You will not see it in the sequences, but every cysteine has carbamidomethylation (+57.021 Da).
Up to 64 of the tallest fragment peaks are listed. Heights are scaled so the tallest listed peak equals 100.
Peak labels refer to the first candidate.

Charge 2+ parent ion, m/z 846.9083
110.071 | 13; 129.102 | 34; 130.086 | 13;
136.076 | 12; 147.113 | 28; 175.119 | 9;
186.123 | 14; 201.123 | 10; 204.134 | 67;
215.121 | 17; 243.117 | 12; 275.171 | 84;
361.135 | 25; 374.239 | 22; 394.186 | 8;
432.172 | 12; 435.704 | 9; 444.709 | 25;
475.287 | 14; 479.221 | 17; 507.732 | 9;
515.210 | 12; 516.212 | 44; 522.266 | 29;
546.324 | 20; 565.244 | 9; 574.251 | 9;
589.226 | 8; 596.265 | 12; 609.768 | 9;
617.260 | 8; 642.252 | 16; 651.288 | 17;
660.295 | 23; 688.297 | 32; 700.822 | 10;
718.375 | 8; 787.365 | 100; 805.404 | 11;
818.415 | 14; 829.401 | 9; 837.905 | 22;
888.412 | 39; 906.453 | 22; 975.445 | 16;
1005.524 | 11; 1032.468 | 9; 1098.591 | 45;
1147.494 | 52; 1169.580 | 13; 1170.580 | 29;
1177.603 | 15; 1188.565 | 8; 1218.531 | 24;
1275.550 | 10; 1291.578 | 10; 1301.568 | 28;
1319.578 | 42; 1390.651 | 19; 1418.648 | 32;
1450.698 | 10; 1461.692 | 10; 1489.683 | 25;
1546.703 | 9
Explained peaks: none
Putative peptide: none found
Neutral mass: 1691.802 Da

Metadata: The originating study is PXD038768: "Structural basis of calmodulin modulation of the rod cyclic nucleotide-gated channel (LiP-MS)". The sample derives from Bos taurus. The sample: material: rod outer segment membranes. The proteins underwent trypsin digestion. Tandem mass spectra were obtained on Orbitrap Exploris 480 by means of HCD fragmentation.